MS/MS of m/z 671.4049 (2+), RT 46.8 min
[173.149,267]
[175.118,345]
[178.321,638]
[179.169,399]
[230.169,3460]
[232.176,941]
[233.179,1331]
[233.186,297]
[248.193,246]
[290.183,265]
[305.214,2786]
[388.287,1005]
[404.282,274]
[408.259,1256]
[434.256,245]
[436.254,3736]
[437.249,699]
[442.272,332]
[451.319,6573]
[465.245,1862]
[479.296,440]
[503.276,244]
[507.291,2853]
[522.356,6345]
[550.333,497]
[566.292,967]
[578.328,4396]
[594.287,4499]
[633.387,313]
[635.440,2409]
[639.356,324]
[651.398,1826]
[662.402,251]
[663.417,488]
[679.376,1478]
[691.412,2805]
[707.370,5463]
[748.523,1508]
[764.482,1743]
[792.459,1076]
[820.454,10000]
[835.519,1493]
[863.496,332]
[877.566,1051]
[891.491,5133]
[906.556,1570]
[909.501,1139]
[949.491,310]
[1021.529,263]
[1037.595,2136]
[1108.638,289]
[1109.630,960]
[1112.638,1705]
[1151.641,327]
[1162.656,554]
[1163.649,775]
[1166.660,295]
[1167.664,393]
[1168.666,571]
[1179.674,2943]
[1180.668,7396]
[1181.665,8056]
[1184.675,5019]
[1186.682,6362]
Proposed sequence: (+304.21)-MAALEAK(+304.21) 99%
PTMs: a TMTpro tag on the N-terminus and a TMTpro tag on K7 | Monoisotopic mass: 1340.7983 Da | Explained intensity: 44% | Bonds covered: 6 of 6 | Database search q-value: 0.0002 | Protein: Lupus La protein (SSB, P05455) | Measured neutral mass: 1340.795 Da | Residues whose order the peaks leave open: none
Annotation:
[173.149,267] ?
[175.118,345] ?
[178.321,638] ?
[179.169,399] ?
[230.169,3460] ?
[232.176,941] ?
[233.179,1331] ?
[233.186,297] ?
[248.193,246] ?
[290.183,265] ?
[305.214,2786] intact tag
[388.287,1005] ?
[404.282,274] ?
[408.259,1256] a1
[434.256,245] ?
[436.254,3736] b1
[437.249,699] ?
[442.272,332] ?
[451.319,6573] y1
[465.245,1862] ?
[479.296,440] a2
[503.276,244] ?
[507.291,2853] b2
[522.356,6345] y2
[550.333,497] a3
[566.292,967] ?
[578.328,4396] b3
[594.287,4499] ?
[633.387,313] y3-H2O
[635.440,2409] ?
[639.356,324] ?
[651.398,1826] y3
[662.402,251] prec-H2O++
[663.417,488] a4
[679.376,1478] ?
[691.412,2805] b4
[707.370,5463] ?
[748.523,1508] ?
[764.482,1743] y4
[792.459,1076] a5
[820.454,10000] b5
[835.519,1493] y5
[863.496,332] a6
[877.566,1051] ?
[891.491,5133] b6
[906.556,1570] y6
[909.501,1139] ?
[949.491,310] ?
[1021.529,263] ?
[1037.595,2136] ?
[1108.638,289] ?
[1109.630,960] ?
[1112.638,1705] ?
[1151.641,327] ?
[1162.656,554] ?
[1163.649,775] ?
[1166.660,295] ?
[1167.664,393] ?
[1168.666,571] ?
[1179.674,2943] ?
[1180.668,7396] ?
[1181.665,8056] ?
[1184.675,5019] ?
[1186.682,6362] ?

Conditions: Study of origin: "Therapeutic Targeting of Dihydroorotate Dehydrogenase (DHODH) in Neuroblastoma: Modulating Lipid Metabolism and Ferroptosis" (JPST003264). Species of origin: Homo sapiens. Protein cleavage by trypsin. Instrument: Orbitrap Fusion Lumos (fragmentation by HCD).